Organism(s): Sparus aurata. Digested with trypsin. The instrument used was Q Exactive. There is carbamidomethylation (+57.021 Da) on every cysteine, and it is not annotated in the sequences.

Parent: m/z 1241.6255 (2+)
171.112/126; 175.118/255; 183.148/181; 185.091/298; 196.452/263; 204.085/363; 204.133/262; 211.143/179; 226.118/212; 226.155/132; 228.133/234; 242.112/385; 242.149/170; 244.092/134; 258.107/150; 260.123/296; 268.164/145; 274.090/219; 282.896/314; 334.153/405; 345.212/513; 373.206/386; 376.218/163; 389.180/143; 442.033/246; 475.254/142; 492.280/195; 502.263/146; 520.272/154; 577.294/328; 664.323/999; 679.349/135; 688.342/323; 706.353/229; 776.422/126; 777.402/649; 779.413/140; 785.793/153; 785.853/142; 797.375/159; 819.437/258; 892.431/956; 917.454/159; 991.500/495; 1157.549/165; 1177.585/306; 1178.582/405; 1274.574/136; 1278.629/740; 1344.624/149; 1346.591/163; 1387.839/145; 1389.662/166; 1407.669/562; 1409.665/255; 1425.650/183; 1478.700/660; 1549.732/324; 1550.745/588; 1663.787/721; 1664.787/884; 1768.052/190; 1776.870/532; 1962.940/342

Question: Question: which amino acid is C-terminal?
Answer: K (lysine).

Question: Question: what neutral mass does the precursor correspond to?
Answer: 2481.236 Da [(m/z − 1.00728) × 2].

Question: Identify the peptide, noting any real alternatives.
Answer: TTGIFWLNAAETWVDISSNTAGK, fairly high

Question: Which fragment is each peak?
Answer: y7 (664.323), y9 (892.431), y16 iso1 (1664.787), y12 (1278.629), y16 (1663.787), y14 (1478.700), y8 (777.402), y15 iso1 (1550.745), y13 (1407.669), y17 (1776.870), a4 (345.212), y10 (991.500), int(FW) (334.153), y11 iso1 (1178.582), b4 (373.206), b3-H2O (242.112), y18 (1962.940), y6 (577.294), y15 (1549.732), b6-H2O (688.342), y11 (1177.585), b2-H2O (185.091), b3 (260.123), y2 (204.133), b7 (819.437), int(LN) (228.133), b6 (706.353), a5 (492.280), y13-H2O (1389.662), y4 (376.218), b5 (520.272), b5-H2O (502.263), int(GI) (171.112)

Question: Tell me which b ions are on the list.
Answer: b3, b4, b5, b6 and b7.